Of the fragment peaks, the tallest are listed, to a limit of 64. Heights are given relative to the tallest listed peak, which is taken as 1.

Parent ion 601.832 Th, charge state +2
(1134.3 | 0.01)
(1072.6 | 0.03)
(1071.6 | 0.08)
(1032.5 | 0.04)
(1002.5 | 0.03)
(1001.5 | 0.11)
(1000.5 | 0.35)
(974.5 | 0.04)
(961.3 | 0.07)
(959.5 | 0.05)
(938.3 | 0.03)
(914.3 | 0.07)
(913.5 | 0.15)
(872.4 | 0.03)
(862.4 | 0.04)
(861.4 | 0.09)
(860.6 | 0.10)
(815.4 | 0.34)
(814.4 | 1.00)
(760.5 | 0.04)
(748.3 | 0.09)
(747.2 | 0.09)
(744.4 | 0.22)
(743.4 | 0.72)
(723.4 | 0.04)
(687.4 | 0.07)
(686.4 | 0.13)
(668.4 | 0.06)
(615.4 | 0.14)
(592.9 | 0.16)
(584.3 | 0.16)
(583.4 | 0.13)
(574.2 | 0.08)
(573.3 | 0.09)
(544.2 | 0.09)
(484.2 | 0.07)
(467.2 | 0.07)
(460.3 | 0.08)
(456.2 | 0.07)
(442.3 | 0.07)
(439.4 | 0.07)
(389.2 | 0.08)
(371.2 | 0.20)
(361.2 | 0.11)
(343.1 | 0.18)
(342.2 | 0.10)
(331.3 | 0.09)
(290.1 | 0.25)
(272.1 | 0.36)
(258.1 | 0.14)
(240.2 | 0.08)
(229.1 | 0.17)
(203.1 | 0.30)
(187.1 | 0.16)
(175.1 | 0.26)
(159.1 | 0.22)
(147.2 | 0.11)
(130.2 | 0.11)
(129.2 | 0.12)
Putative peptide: MASVAGAANVAIK (99%)
PTMs: none
Formula: C51H91N15O16S
Intensity explained: 67%
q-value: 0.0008
Observed mass: 1201.649 Da
Stretches of unproven order: N9-V10, A11-I12
Assigned peaks:
814.4: y9
743.4: y8
272.1: b3-18
1000.5: y11
815.4: y9 isotope
203.1: b2
175.1: a2
290.1: b3
744.4: y8 isotope
371.2: b4-18
592.9: p-18(2+)
913.5: y10
615.4: y6
686.4: y7
147.2: y1
1001.5: y11 isotope
361.2: a4
331.3: y3
544.2: y5
1071.6: y12
389.2: b4
460.3: b5
442.3: b5-18
687.4: y7 isotope
914.3: y10 isotope
668.4: y7-18
872.4: b10
1072.6: y12 isotope

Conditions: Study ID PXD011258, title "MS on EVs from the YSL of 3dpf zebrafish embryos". The biological source of the sample is Danio rerio. Experimental condition: material: extracellular vesicles. Proteins were digested with trypsin. Recorded with HCD fragmentation (instrument: LTQ Orbitrap). Low-resolution MS/MS; allow 0.5 m/z on fragment masses.